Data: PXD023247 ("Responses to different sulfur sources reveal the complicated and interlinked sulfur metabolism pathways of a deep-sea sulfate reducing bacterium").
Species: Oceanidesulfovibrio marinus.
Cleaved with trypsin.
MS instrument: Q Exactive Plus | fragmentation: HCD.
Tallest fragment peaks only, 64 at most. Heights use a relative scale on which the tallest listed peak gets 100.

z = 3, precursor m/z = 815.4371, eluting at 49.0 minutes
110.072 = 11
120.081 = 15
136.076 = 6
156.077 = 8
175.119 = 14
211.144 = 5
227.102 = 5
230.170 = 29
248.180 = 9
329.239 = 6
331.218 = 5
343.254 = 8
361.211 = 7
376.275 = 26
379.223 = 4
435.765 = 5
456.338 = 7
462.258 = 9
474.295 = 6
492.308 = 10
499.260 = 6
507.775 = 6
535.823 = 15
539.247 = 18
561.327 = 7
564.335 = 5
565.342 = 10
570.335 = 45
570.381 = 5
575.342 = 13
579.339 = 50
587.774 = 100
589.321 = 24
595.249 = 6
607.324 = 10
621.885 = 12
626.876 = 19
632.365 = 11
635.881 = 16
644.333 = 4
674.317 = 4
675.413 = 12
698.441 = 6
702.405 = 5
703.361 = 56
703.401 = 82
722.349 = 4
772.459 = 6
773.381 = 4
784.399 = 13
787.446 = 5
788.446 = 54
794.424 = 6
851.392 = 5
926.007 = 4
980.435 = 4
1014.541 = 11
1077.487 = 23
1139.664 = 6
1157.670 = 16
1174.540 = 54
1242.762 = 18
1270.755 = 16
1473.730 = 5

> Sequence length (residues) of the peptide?
Length: 19 residues.

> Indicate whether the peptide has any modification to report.
Yes, list a TMT 6/10/11-plex tag on the N-terminus.

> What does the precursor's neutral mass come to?
From (m/z − 1.00728) × 3 we get 2443.289 Da.

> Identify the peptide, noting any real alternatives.
[TMT6plex]-RLEELLSSIPPEEDTMLSR, high, 99%

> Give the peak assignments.
175.12 y_1+; 211.14 internal IP; 227.10 internal PE; 230.17 whole tag; 379.22 b_4++; 435.77 b_5++; 492.31 b_6++; 535.82 b_7++; 539.25 y_9++; 570.34 b_8-H2O++; 579.34 b_8++; 587.77 y_10++; 607.32 y_5+; 626.88 b_9-H2O++; 635.88 b_9++; 722.35 y_6+; 788.45 b_12-H2O++; 851.39 y_7+; 980.44 y_8+; 1077.49 y_9+; 1139.66 b_8-H2O+; 1157.67 b_8+; 1174.54 y_10+; 1242.76 a_9+; 1270.76 b_9+

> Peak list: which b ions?
b4, b5, b6, b7, b8 and b9.

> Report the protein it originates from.
4Fe-4S dicluster domain-containing protein (E8L03_01060, A0ABX6NAI5), residues 143 to 161 (not unique: other genes encoding it, 1).

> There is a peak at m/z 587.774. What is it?
What appears at m/z 587.774 is y_10++, namely the last 10 residues (PPEEDTMLSR), charge 2+.